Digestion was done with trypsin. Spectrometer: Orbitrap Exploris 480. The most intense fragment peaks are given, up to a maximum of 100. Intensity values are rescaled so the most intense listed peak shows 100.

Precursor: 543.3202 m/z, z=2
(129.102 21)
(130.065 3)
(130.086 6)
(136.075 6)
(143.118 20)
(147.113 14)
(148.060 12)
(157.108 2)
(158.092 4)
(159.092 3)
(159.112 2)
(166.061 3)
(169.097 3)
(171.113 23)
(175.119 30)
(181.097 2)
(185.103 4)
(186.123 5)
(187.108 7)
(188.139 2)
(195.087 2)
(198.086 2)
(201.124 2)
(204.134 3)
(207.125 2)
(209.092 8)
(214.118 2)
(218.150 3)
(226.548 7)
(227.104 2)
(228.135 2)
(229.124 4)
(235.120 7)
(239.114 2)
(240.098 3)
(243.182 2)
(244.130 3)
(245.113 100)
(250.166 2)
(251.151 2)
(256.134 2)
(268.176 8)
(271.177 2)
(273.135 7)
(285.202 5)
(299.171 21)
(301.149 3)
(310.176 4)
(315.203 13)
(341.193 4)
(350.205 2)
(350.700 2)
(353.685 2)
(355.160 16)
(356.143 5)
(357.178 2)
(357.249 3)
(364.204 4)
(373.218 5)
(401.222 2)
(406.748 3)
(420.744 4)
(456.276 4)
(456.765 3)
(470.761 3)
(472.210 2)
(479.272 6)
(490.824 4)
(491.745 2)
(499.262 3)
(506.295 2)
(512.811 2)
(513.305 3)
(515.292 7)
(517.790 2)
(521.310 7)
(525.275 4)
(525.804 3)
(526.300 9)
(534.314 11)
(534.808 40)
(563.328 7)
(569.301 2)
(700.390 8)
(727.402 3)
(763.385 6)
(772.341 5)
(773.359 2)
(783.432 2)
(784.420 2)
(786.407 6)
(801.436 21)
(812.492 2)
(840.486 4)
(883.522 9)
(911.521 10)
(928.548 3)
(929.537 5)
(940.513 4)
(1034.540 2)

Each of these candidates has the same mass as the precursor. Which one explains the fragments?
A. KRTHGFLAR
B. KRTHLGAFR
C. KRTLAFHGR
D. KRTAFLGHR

KRTHGFLAR, labeled A. b and y ion matches: 13 for A, 9 for B, 9 for C and 8 for D.

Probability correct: 0.99
Peak annotations: 534.808 is precursor-NH3^2, 175.119 is y1, 801.436 is y7, 534.314 is precursor-H2O^2, 911.521 is b8, 883.522 is a8, 700.390 is y6, 268.176 is b2-NH3, 563.328 is y5, 479.272 is y8^2, 285.202 is b2, 420.744 is b7^2, 840.486 is b7, 364.204 is b6^2, 158.092 is y1-NH3, 940.513 is y8-NH3, 470.761 is y8-NH3^2, 727.402 is b6, 783.432 is y7-H2O, 812.492 is a7, 401.222 is y7^2, 350.700 is y6^2, 157.108 is y1-H2O, 784.420 is y7-NH3